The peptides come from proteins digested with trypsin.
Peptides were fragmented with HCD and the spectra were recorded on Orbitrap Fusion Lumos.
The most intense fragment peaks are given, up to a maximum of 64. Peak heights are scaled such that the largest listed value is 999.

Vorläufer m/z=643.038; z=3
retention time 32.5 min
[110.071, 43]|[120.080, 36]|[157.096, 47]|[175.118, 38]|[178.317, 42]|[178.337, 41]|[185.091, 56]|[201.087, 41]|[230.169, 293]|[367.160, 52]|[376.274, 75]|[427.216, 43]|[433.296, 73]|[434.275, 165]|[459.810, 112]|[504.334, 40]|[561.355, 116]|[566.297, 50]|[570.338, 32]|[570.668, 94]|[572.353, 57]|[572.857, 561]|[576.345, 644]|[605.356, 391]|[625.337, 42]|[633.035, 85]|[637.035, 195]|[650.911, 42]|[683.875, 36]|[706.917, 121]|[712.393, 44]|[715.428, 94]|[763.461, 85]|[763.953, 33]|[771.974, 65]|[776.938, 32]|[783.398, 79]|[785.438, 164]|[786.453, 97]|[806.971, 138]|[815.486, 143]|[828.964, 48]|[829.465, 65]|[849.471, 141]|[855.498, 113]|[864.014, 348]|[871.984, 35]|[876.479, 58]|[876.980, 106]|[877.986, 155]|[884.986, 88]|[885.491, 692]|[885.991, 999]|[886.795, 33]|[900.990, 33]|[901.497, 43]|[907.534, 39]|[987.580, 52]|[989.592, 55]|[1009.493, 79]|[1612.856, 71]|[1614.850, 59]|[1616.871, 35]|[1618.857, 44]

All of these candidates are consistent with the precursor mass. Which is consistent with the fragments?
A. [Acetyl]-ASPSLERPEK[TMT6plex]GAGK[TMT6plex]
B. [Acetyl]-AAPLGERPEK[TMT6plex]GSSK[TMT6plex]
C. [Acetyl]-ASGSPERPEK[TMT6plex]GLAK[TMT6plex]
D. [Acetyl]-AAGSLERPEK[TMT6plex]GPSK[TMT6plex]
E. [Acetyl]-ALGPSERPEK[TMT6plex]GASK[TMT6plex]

[Acetyl]-ASPSLERPEK[TMT6plex]GAGK[TMT6plex] (A).

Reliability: 0.99
Annotated peaks: y12 3+ at 576.345; y7 2+ at 572.857; y13 3+ at 605.356; y12 2+ at 864.014; tag ion at 230.169; precursor-H2O 3+ at 637.035; y11 2+ at 815.486; y11-NH3 2+ at 806.971; y9-NH3 2+ at 706.917; y4 at 561.355; y12-NH3 2+ at 855.498; y5 2+ at 459.810; y9 2+ at 715.428; y10-NH3 2+ at 763.461; b9 at 1009.493; b7 at 783.398; y1 at 376.274; y2 at 433.296; y10 2+ at 771.974; b4-H2O at 367.160; b11 2+ at 712.393; internal PSLE at 427.216; y8 2+ at 650.911; b2 at 201.087; y3 at 504.334; y13 2+ at 907.534; b10 2+ at 683.875